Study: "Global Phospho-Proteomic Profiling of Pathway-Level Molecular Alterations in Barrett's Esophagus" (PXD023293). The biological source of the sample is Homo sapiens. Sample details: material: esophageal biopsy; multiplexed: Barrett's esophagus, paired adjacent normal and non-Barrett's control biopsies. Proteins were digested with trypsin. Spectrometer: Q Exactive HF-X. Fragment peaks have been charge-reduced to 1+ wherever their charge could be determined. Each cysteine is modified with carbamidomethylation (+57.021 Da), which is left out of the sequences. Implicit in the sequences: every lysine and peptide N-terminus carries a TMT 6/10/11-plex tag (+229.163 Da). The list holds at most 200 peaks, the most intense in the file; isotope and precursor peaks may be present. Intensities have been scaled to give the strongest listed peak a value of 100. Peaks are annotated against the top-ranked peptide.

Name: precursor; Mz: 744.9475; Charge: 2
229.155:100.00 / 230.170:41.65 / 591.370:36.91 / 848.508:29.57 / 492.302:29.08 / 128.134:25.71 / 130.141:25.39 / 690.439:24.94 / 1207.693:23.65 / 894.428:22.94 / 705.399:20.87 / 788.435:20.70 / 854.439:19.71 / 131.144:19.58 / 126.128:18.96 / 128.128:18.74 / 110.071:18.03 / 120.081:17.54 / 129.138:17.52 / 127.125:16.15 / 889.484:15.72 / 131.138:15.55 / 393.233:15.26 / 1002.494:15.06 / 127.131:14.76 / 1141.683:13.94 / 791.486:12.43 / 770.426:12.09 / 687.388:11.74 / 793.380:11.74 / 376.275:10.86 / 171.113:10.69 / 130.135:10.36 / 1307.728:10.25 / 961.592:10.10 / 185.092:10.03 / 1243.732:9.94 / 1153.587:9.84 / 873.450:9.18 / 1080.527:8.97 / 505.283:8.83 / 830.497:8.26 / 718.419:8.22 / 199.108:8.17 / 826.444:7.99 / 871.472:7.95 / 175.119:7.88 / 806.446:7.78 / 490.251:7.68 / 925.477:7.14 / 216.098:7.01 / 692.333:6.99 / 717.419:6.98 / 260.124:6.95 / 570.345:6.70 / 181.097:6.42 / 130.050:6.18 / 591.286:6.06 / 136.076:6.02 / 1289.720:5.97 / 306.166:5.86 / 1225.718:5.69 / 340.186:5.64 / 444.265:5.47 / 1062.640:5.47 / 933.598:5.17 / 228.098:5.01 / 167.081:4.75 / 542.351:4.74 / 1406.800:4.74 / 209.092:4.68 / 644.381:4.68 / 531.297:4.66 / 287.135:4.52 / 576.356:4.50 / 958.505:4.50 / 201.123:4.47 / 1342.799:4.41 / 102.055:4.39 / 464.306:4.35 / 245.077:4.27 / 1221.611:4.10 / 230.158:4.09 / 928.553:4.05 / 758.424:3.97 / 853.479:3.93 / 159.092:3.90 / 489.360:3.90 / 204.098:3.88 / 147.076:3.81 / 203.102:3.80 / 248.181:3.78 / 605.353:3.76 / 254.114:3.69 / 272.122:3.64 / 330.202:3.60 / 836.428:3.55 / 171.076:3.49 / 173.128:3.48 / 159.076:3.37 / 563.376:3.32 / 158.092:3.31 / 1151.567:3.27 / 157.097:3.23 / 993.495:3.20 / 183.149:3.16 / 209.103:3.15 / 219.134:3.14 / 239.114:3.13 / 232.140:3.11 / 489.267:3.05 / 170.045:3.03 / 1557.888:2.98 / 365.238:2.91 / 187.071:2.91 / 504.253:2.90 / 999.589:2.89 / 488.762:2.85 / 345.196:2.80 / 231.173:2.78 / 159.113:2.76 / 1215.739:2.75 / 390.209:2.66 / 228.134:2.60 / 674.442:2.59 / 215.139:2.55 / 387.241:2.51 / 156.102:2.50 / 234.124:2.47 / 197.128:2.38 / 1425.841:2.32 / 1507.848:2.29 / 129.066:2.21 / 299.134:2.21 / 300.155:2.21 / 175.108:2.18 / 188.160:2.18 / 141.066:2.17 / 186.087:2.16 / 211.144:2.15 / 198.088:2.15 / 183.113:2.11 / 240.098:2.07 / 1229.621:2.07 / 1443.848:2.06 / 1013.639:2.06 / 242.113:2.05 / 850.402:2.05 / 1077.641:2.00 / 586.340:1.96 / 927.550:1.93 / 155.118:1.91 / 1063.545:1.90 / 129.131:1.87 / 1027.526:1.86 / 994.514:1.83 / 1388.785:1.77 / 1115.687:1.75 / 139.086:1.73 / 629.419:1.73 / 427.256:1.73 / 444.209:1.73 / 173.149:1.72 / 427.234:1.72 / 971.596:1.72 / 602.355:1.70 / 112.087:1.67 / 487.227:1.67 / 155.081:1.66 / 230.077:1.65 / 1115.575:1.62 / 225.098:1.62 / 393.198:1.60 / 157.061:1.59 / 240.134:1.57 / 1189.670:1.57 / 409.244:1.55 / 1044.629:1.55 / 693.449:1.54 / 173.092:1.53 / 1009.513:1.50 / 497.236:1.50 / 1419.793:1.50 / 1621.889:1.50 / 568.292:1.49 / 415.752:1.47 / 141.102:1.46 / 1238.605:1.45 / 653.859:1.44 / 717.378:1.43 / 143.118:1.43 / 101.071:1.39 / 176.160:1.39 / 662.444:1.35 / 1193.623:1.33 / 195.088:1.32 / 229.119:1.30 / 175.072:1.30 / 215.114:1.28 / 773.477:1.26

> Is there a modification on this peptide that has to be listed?
No.

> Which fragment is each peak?
229.16 = y2 +PL | 330.20 = y3 +T | 427.26 = y4 +P | 393.23 = b1 +Y | 492.30 = b2 +V | 591.37 = b3 +V | 690.44 = b4 +V | 791.49 = b5 +T | 848.51 = b6 +G | 961.59 = b7 +I | 1062.64 = b8 +T | 211.14 = y2-H2O | 409.24 = y4-H2O | 773.48 = b5-H2O | 830.50 = b6-H2O | 1044.63 = b8-H2O | 1141.68 = b9-H2O | 365.24 = a1 | 464.31 = a2 | 563.38 = a3 | 662.44 = a4 | 933.60 = a7 | 300.16 = internal TPT | 136.08 = immonium Y | 230.17 = intact tag | 126.13 = tag reporter | 127.13 = tag reporter | 127.13 = tag reporter | 128.13 = tag reporter | 128.13 = tag reporter | 129.13 = tag reporter | 129.14 = tag reporter | 130.14 = tag reporter | 130.14 = tag reporter | 131.14 = tag reporter | 131.14 = tag reporter | 230.16 = y2 isotope | 231.17 = intact tag isotope

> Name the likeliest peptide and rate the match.
YVVVTGITPTPL [confident, 99%]

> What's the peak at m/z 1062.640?
At m/z 1062.640 the ion is b8, which denotes the first 8 residues (YVVVTGIT), charge 1+.

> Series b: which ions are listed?
b1, b2, b3, b4, b5, b6, b7 and b8.

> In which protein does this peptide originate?
C-1-tetrahydrofolate synthase, cytoplasmic (MTHFD1, P11586), residues 371 to 382.

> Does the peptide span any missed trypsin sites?
No.